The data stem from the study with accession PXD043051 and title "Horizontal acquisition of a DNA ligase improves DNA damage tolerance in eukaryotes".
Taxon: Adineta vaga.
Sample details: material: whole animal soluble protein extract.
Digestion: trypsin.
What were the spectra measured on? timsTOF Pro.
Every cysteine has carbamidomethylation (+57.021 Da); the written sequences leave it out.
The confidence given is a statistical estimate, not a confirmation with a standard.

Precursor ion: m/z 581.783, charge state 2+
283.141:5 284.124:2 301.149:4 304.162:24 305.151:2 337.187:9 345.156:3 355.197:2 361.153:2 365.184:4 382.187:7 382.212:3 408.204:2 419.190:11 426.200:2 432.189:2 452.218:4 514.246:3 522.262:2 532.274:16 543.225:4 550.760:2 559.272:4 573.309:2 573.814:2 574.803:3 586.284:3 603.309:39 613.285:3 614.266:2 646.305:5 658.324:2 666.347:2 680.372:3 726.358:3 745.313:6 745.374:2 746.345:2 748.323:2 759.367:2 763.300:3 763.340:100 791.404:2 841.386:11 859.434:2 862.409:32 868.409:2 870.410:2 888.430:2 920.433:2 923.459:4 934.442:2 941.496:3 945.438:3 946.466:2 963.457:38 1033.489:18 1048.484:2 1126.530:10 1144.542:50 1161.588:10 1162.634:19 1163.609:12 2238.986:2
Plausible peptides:
  QATVCAIDER (0.99)
Chemical formula: C46H79N15O18S
Intensity explained: 58%
Bonds covered: 7 of 9
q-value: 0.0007
Residues the ladder does not order: Q1-A2, E9-R10
Fragment annotation:
763.340	y6
603.309	y5
963.457	y8
862.409	y7
304.162	y2
532.274	y4
841.386	b8-H2O
419.190	y3
283.141	b3-H2O
543.225	b5-NH3
301.149	b3
345.156	int(CAI)
382.212	b4-H2O
945.438	y8-H2O
586.284	y5-NH3
726.358	b7-H2O
284.124	b3-NH3
614.266	b6-NH3
432.189	int(ATVC)
361.153	int(TVC)